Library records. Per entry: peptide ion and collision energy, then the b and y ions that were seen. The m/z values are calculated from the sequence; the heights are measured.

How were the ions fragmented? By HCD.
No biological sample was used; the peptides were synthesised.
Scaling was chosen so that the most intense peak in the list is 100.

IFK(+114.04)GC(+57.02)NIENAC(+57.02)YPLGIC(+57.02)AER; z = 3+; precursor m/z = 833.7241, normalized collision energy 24
175.119 2 y1+
261.160 4 b2+
304.162 2 y2+
458.239 34 y8++
503.298 5 b3+
535.229 9 y4+
539.771 12 y9++
595.785 3 b9++
619.786 2 y10++
631.303 11 b10++
648.313 3 y5+
655.305 2 y11++
705.335 23 y6+
711.319 5 b11++
712.326 2 y12++
720.350 2 b5+
792.850 6 b12++
818.419 8 y7+
915.472 100 y8+
947.477 5 b7+
1076.519 5 b8+
1078.535 22 y9+
1120.006 4 y18++
1190.562 3 b9+
1193.541 6 y19++
1238.566 11 y10+
1261.599 5 b10+
1309.603 3 y11+
1421.630 4 b11+
1423.646 4 y12+
1584.693 5 b12+

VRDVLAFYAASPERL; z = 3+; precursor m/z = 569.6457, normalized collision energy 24
132.102 3 y1+
257.653 16 y4++
288.203 3 y2+
301.169 15 y5++
336.687 3 y6++
372.206 3 y7++
401.235 20 b7++
417.246 2 y3+
453.738 8 y8++
470.272 3 b4+
482.766 43 b8++
514.298 76 y4+
518.285 40 b9++
527.272 2 y9++
553.803 9 b10++
583.356 6 b5+
597.319 7 b11++
601.330 86 y5+
654.393 42 b6+
672.367 96 y6+
743.405 61 y7+
788.418 2 b14++
801.462 100 b7+
906.468 17 y8+
964.525 34 b8+
1035.562 15 b9+
1053.536 2 y9+
1106.599 5 b10+
1193.631 3 b11+

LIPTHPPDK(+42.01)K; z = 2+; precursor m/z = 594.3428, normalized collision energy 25
147.113 3 y1+
227.175 8 b2+
317.218 8 y2+
382.208 3 y6++
481.259 100 y8++
537.801 3 y9++
562.335 5 b5+
626.351 14 y5+
763.410 2 y6+
864.457 1 y7+
871.467 3 b8+
961.510 27 y8+

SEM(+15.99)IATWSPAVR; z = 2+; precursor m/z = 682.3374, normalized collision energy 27
175.119 8 y1+
217.082 8 b2+
364.117 65 b3+
442.277 31 y4+
477.201 23 b4+
529.309 54 y5+
548.238 15 b5+
574.300 12 y10++
649.286 8 b6+
715.389 58 y6+
816.436 88 y7+
887.473 100 y8+
1000.557 31 y9+

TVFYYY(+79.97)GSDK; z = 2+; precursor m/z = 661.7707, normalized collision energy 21
147.113 2 y1+
201.123 58 b2+
348.192 22 b3+
406.193 3 y4+
488.178 2 y7++
511.255 6 b4+
561.713 86 y8++
611.247 3 y9++
649.223 11 y5+
674.318 1 b5+
812.286 32 y6+
917.348 1 b6+
975.350 42 y7+
1122.418 100 y8+

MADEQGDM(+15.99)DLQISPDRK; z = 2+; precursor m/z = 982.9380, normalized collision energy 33
147.113 2 y1+
203.085 10 b2+
303.214 37 y2+
318.112 32 b3+
447.154 19 b4+
515.294 62 y4+
575.213 14 b5+
602.326 100 y5+
632.234 3 b6+
695.835 2 y12++
715.410 35 y6+
747.261 9 b7+
759.865 6 y13++
824.386 9 y14++
843.468 31 y7+
881.899 12 y15++
917.418 3 y16++
956.552 41 y8+
1009.324 8 b9+
1071.579 13 y9+
1122.408 4 b10+
1218.615 8 y10+
1333.642 4 y11+
1390.663 17 y12+

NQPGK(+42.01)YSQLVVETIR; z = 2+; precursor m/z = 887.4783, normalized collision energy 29
175.119 5 y1+
243.109 25 b2+
288.203 2 y2+
340.162 2 b3+
389.251 11 y3+
397.183 1 b4+
518.293 14 y4+
567.289 5 b5+
617.362 19 y5+
716.430 16 y6+
766.428 100 y13++
829.514 12 y7+
957.573 10 y8+
1044.605 31 y9+
1207.668 36 y10+
1377.774 5 y11+
1434.795 6 y12+
1531.848 42 y13+

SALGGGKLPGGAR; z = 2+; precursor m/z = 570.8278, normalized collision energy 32
159.076 16 b2+
175.119 5 y1+
272.160 7 b3+
329.182 3 b4+
360.199 3 y4+
378.230 2 y8++
386.203 3 b5+
406.741 8 y9++
435.251 44 y10++
443.225 3 b6+
457.252 61 y5+
491.793 62 y11++
527.312 12 y12++
570.336 31 y6+
571.320 100 b7+
684.404 11 b8+
698.431 6 y7+
755.452 10 y8+
812.474 19 y9+
869.495 57 y10+
982.579 9 y11+

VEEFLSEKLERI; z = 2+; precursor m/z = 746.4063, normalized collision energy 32
229.118 60 b2+
288.203 10 y2+
358.161 45 b3+
417.246 12 y3+
437.753 9 y7++
494.295 9 y8++
505.229 9 b4+
530.330 17 y4+
567.830 15 y9++
618.313 2 b5+
632.351 17 y10++
658.425 27 y5+
680.859 5 b11++
696.872 15 y11++
787.467 20 y6+
874.499 100 y7+
987.583 50 y8+
1075.567 1 b9+
1134.652 25 y9+
1263.694 23 y10+
1392.737 4 y11+

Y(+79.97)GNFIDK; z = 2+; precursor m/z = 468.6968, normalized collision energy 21
147.113 36 y1+
262.140 100 y2+
301.058 12 b2+
375.224 44 y3+
415.101 18 b3+
522.292 36 y4+
562.170 56 b4+
636.335 23 y5+
675.254 17 b5+
693.357 23 y6+
790.281 10 b6+

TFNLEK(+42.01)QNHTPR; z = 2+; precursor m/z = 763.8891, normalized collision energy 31
175.119 19 y1+
249.123 54 b2+
272.172 88 y2+
363.166 54 b3+
373.219 54 y3+
510.278 16 y4+
582.810 13 y9++
624.321 53 y5+
639.831 73 y10++
713.365 17 y11++
752.380 51 y6+
922.485 84 y7+
1051.528 100 y8+
1164.612 46 y9+
1278.655 53 y10+